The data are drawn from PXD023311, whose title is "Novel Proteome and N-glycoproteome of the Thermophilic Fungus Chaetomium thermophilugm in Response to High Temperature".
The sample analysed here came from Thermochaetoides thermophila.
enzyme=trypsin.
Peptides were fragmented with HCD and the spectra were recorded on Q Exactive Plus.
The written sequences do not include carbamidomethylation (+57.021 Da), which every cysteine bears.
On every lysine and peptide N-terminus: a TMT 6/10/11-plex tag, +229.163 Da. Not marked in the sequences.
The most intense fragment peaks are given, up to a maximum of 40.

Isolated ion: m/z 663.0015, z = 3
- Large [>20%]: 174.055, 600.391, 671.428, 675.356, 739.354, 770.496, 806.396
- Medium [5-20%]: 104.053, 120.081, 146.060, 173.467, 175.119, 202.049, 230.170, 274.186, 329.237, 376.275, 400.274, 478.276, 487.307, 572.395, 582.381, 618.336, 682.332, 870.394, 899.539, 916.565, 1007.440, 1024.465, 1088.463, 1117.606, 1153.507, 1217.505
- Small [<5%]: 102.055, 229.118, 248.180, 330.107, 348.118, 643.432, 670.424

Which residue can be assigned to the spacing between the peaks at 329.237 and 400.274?
Gap: 71.037 | Match: alanine (A) | Residue mass: 71.037

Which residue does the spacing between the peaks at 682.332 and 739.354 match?
The gap is 57.022, which matches glycine (G), residue mass 57.021.

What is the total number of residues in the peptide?
16 residues.

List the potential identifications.
1. VASLAVEW(diox)MGGM(ox)GFVR [fairly high]

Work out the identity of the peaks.
m/z 175.119: y1
m/z 274.186: y2
m/z 478.276: y4
m/z 682.332: y6
m/z 739.354: y7
m/z 870.394: y8
m/z 1088.463: y9
m/z 1217.505: y10
m/z 329.237: b1
m/z 400.274: b2
m/z 487.307: b3
m/z 600.391: b4
m/z 671.428: b5
m/z 770.496: b6
m/z 899.539: b7
m/z 1117.606: b8
m/z 618.336: y6-CH4SO
m/z 675.356: y7-CH4SO
m/z 806.396: y8-CH4SO
m/z 1024.465: y9-CH4SO
m/z 1153.507: y10-CH4SO
m/z 582.381: b4-H2O
m/z 572.395: a4
m/z 643.432: a5
m/z 229.118: internal-VE
m/z 330.107: internal-EW(diox)-H2O
m/z 348.118: internal-EW(diox)
m/z 102.055: immonium E
m/z 104.053: immonium M
m/z 120.081: immonium F
m/z 230.170: whole tag

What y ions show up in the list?
y1, y2, y4, y6, y7, y8, y9 and y10.

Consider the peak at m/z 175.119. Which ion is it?
m/z 175.119 is assigned as y1, that is, the last residue (R), charge 1+.